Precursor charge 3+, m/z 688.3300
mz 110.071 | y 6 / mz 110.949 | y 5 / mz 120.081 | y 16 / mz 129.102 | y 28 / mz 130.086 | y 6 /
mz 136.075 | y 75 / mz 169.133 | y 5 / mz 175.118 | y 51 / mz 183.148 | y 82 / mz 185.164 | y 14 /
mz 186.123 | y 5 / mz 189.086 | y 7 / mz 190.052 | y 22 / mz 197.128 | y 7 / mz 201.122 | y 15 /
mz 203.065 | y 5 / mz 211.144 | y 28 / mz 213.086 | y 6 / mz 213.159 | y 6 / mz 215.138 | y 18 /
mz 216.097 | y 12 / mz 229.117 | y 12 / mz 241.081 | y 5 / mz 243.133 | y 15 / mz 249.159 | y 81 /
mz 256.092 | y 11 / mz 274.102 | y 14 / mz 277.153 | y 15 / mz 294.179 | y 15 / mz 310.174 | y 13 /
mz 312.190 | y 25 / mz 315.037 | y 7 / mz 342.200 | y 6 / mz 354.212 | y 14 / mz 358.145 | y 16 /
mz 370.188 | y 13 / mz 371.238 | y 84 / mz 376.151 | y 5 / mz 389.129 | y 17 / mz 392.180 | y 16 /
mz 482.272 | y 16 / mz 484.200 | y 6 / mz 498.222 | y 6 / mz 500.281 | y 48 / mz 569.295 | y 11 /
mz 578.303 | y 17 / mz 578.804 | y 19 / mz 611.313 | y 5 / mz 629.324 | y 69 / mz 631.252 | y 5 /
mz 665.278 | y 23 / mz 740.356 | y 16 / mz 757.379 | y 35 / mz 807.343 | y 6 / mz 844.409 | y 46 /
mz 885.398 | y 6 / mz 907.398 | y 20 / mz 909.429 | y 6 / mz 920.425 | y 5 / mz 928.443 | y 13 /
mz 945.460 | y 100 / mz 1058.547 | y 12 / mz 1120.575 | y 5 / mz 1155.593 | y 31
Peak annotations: y8 = 945.460, y3 = 371.238, internal-PI-CO = 183.148, a2 = 249.159, imm. Y = 136.075, y5 = 629.324, y1 = 175.118, y4 = 500.281, y7 = 844.409, y6 = 757.379, y10 = 1155.593, internal-PI = 211.144, internal-PIT = 312.190, b6 = 665.278, b8 = 907.398, y10^2 13C = 578.804, internal-IT = 215.138, y10^2 = 578.303, internal-DSAD = 389.129, y4-H2O = 482.272, y6-NH3 = 740.356, b3 = 392.180, internal-ID-CO = 201.122, internal-PIT-H2O = 294.179, b2 = 277.153, internal-LE = 243.133, internal-DSA = 274.102, y3-NH3 = 354.212, y8-NH3 = 928.443, y6-H2O^2 = 370.188, internal-ID = 229.117, y9 = 1058.547, internal-SQ = 216.097, y10-H2O^2 = 569.295, internal-DSA-H2O = 256.092, internal-PV = 197.128, internal-TS = 189.086, internal-QEEP = 484.200, y3^2 = 186.123, internal-PV-CO = 169.133, internal-DS = 203.065, y5-H2O = 611.313
Proposed peptide: YIDSADLEPITSQEEPVR picked at isotope +1, highly likely
PTMs: none | Chemical formula: C89H140N22O34 | Cleavages seen: 12 of 17 | Organism: Homo sapiens

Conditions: The biological source of the sample is Homo sapiens. Peptides were generated by digestion with trypsin. Precursor fragmentation: HCD.